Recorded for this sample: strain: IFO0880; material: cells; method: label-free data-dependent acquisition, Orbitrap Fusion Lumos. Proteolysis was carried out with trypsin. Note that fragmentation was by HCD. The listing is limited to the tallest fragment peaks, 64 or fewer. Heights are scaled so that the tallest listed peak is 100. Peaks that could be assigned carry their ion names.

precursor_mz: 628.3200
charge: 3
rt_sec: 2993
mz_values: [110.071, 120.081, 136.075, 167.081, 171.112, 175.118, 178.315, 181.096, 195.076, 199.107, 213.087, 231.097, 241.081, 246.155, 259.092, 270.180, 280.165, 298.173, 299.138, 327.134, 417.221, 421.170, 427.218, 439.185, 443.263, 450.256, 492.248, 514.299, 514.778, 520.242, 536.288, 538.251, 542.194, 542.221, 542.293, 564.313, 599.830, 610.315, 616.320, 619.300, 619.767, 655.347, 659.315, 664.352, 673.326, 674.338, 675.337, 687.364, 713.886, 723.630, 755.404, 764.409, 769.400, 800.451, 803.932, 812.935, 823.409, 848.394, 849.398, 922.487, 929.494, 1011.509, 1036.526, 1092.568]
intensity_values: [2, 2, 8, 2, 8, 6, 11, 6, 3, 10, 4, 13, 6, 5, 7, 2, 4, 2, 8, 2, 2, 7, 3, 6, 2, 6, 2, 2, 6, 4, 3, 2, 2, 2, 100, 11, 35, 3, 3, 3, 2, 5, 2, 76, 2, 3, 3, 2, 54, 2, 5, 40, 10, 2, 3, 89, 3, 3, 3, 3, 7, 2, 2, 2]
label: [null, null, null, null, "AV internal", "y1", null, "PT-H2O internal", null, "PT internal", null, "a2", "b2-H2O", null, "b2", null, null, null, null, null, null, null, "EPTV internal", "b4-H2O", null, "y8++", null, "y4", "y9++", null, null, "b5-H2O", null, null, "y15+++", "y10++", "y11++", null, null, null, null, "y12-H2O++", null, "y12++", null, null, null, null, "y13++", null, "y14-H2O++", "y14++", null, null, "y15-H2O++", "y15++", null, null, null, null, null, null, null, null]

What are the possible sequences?
1. EEPTVEAVEGTARPLER, probability 0.99